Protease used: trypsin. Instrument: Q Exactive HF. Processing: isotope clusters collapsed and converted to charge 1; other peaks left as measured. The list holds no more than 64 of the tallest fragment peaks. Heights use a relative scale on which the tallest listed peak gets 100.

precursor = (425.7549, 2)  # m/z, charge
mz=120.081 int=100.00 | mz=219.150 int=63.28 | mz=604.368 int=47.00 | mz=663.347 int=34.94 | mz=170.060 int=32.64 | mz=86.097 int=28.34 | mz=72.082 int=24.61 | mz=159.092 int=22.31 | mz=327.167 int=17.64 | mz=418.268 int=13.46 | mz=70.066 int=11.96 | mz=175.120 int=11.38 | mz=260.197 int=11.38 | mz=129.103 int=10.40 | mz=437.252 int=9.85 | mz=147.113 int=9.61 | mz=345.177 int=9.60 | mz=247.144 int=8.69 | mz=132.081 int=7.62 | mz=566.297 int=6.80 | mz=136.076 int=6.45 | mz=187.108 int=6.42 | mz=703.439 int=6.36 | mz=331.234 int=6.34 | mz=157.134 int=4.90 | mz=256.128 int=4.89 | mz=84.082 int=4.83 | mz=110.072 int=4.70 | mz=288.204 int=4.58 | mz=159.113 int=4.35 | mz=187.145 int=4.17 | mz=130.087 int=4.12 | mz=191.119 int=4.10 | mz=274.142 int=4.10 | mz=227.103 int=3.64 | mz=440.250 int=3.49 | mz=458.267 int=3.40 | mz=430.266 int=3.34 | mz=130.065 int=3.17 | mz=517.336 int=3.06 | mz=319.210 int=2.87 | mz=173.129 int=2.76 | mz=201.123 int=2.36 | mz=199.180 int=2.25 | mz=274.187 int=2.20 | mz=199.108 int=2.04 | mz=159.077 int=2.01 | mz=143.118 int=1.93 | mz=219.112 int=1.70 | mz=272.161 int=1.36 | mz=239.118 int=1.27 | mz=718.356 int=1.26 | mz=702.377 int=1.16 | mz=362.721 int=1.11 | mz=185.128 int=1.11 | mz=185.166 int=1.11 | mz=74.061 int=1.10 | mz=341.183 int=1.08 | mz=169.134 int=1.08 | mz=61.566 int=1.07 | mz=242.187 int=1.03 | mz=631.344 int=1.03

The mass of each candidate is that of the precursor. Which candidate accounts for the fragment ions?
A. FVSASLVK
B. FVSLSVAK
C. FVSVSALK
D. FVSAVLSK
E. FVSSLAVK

C, namely FVSVSALK. Matched b and y ions by option: 5 for A, 5 for B, 8 for C, 5 for D and 5 for E.

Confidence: confident
Peak annotations:
147.113	y1
260.197	y2
331.234	y3
418.268	y4
517.336	y5
604.368	y6
703.439	y7
247.144	b2
129.103	y1-H2O
130.087	y1-NH3
242.187	y2-H2O
201.123	y4-NH3(2+)
219.150	a2
157.134	int(AL-CO)
159.077	int(SA)
159.113	int(VS-CO)
185.128	int(AL)
187.108	int(VS)
256.128	int(SVS-H2O)
272.161	int(SAL)
274.142	int(SVS)
345.177	int(SVSA)
72.082	Imm-V
84.082	Imm-K-NH3
86.097	Imm-L/I
120.081	Imm-F